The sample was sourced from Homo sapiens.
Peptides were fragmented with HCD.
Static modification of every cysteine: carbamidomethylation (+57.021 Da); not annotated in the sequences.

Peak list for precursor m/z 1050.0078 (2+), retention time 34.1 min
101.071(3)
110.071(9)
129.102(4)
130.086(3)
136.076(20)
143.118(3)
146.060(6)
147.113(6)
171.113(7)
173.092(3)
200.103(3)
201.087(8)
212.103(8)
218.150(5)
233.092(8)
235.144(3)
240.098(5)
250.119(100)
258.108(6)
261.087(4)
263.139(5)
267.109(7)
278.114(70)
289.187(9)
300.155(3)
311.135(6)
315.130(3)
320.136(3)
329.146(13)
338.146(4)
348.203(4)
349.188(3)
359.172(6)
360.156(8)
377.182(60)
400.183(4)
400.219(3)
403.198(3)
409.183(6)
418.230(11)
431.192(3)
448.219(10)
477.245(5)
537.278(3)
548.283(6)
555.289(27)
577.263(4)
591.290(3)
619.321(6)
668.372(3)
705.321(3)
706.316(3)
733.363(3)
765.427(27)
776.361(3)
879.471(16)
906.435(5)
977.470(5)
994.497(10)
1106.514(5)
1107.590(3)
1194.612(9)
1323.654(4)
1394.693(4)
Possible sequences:
* NYVAEQAESIDNPLHEAAK, probability 99%
Error: +2.1 ppm
Intensity explained: 94%
Protein: Osteoclast-stimulating factor 1 (OSTF1, Q92882)
Location: 64-82
Taxon: Homo sapiens
Neutral mass: 2098.001 Da
Annotation:
101.071(3) [imm Q]
110.071(9) [imm H]
129.102(4) [y1-H2O]
130.086(3) [y1-NH3]
136.076(20) [imm Y]
143.118(3) [internal-VA-CO]
146.060(6) [n/a]
147.113(6) [y1]
171.113(7) [internal-VA]
173.092(3) [internal-AE-CO]
200.103(3) [internal-QA]
201.087(8) [internal-AE]
212.103(8) [internal-NP]
218.150(5) [y2]
233.092(8) [n/a]
235.144(3) [internal-YV-CO]
240.098(5) [internal-EQ-H2O]
250.119(100) [a2]
258.108(6) [internal-EQ]
261.087(4) [b2-NH3]
263.139(5) [internal-YV]
267.109(7) [internal-HE]
278.114(70) [b2]
289.187(9) [y3]
300.155(3) [internal-VAE]
311.135(6) [internal-AEQ-H2O]
315.130(3) [n/a]
320.136(3) [internal-HEA-H2O]
329.146(13) [internal-AEQ]
338.146(4) [internal-HEA]
348.203(4) [internal-PLH]
349.188(3) [a3]
359.172(6) [b3-H2O]
360.156(8) [b3-NH3]
377.182(60) [b3]
400.183(4) [internal-AEQA]
400.219(3) [y4-H2O]
403.198(3) [n/a]
409.183(6) [internal-HEAA]
418.230(11) [y4]
431.192(3) [b4-NH3]
448.219(10) [b4]
477.245(5) [internal-PLHE]
537.278(3) [y5-H2O]
548.283(6) [internal-PLHEA]
555.289(27) [y5]
577.263(4) [b5]
591.290(3) [n/a]
619.321(6) [internal-PLHEAA]
668.372(3) [y6]
705.321(3) [b6]
706.316(3) [n/a]
733.363(3) [n/a]
765.427(27) [y7]
776.361(3) [b7]
879.471(16) [y8]
906.435(5) [n/a]
977.470(5) [y9-NH3]
994.497(10) [y9]
1106.514(5) [n/a]
1107.590(3) [y10]
1194.612(9) [y11]
1323.654(4) [y12]
1394.693(4) [y13]